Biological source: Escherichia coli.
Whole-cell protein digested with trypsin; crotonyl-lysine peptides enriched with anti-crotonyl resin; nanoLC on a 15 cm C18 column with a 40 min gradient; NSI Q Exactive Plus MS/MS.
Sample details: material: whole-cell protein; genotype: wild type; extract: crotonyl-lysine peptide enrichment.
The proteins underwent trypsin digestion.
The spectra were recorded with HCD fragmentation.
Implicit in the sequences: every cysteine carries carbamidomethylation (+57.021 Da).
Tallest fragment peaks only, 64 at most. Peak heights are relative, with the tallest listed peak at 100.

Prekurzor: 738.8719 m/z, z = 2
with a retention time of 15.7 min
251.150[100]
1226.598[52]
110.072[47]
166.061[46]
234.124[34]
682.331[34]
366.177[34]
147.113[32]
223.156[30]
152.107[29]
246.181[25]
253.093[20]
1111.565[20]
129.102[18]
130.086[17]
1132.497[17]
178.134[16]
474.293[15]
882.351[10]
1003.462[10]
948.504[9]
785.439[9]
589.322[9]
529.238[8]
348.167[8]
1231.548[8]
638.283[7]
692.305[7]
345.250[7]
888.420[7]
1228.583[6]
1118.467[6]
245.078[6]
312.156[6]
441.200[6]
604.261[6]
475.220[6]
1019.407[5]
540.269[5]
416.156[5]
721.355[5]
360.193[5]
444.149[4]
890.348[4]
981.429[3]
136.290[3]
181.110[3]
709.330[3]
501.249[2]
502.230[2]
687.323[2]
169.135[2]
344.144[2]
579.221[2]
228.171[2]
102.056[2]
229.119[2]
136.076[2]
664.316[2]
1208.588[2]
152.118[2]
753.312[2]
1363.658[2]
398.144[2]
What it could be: {"LHDYYK(cr)DEVVK": "99%"}
Formula: C69H101N15O21
Calculated mass: 1475.7296 Da
Precursor mass error: -0.3 ppm
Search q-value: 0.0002
From protein: Large ribosomal subunit protein uL5 (rplE, P62401)
Residues: 4-14
Species: Escherichia coli
Stretches of unproven order: none
Labelled peaks: y1 (147.113), y2 (246.181), y3 (345.250), y4 (474.293), y5 (589.322), y6 (785.439), y7 (948.504), y8 (1111.565), y9 (1226.598), y10 (1363.658), y10^2 (682.331), b2 (251.150), b3 (366.177), b4 (529.238), b5 (692.305), b6 (888.420), b7 (1003.462), b7^2 (502.230), b8 (1132.497), y1-H2O (129.102), y1-NH3 (130.086), y2-H2O (228.171), y9-H2O (1208.588), b3-H2O (348.167), a2 (223.156), a4 (501.249), int EV (229.119), int DE (245.078), int HD (253.093), int K(cr)D (312.156), int DEV (344.144), int YK(cr) (360.193), int HDY (416.156), int K(cr)DE (441.200), int YK(cr)D (475.220), int K(cr)DEV (540.269), int HDYY (579.221), int YK(cr)DE (604.261), int DYYK(cr) (638.283), imm(E) (102.056), imm(H) (110.072), imm(Y) (136.076)